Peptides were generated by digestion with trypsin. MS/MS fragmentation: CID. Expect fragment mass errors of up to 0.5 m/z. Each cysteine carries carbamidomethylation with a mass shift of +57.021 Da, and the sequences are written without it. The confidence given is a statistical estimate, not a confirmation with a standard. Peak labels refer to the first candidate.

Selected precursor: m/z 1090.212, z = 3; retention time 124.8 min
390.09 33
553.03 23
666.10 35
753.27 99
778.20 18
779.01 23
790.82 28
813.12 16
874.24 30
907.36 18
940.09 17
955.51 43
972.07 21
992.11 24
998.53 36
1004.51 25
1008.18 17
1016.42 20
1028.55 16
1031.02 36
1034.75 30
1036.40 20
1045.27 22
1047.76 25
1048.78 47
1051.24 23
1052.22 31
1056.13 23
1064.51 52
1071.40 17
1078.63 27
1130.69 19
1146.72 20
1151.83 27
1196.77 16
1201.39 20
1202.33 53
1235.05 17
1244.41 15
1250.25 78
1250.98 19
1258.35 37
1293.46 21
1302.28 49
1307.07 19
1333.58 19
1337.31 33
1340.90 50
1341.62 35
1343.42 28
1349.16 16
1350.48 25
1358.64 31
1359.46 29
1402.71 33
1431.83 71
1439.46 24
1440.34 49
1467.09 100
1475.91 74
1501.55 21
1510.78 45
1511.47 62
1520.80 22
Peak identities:
mz,ion
753.27,y7
1475.91,b26(2+)
1202.33,b21(2+)
1440.34,b25(2+)
1302.28,b23(2+)
1510.78,y27(2+)
955.51,y18(2+)
1258.35,b22(2+)
666.10,y6
390.09,y4
1358.64,b24(2+)
1439.46,b12-NH3
553.03,y5
1036.40,y10
1250.98,y23(2+)
907.36,y17(2+)
Hits:
#1 M[+15.9949]TQ[+0.9840]IMFETFNVPAMYVAIQAVLSLYASGR: 35%
#2 MTQ[+0.9840]IM[+15.9949]FETFNVPAMYVAIQAVLSLYASGR: 30%
Precursor neutral mass: 3267.614 Da